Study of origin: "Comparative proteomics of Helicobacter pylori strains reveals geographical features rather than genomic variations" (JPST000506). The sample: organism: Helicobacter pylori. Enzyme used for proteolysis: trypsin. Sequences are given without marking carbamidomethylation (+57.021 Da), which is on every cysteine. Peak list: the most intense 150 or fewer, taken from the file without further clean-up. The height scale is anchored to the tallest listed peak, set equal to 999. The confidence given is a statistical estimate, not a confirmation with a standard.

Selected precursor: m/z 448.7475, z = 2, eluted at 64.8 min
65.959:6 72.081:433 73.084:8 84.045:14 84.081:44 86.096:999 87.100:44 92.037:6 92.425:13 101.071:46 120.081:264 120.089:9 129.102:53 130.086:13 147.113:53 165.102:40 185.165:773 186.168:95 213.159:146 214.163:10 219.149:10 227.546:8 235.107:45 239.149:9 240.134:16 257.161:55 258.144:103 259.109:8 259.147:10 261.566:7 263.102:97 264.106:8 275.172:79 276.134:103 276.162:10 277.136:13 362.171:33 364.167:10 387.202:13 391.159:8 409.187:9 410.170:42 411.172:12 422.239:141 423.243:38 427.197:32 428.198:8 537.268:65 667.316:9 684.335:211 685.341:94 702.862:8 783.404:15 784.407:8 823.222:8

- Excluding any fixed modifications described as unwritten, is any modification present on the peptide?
  Modifications to report: none.

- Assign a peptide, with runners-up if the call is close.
  LVFDFQK (near certain, 99%)

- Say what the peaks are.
  86.096	immonium L/I
185.165	a2
72.081	immonium V
120.081	immonium F
684.335	y5
213.159	b2
422.239	y3
276.134	FQ internal
258.144	y2-17
263.102	FD internal
186.168	a2+i
685.341	y5+i
275.172	y2
537.268	y4
257.161	y2-18
129.102	y1-18
147.113	y1
101.071	immonium Q
235.107	FD-28 internal
87.100	immonium L/I+i
84.081	immonium K-17
410.170	FDF internal
423.243	y3+i
362.171	VFD internal
783.404	y6
84.045	immonium Q-17
130.086	y1-17
277.136	FQ internal+i
411.172	FDF internal+i
214.163	b2+i
259.147	y2-17+i
784.407	y6+i
391.159	DFQ internal
264.106	FD internal+i
73.084	immonium V+i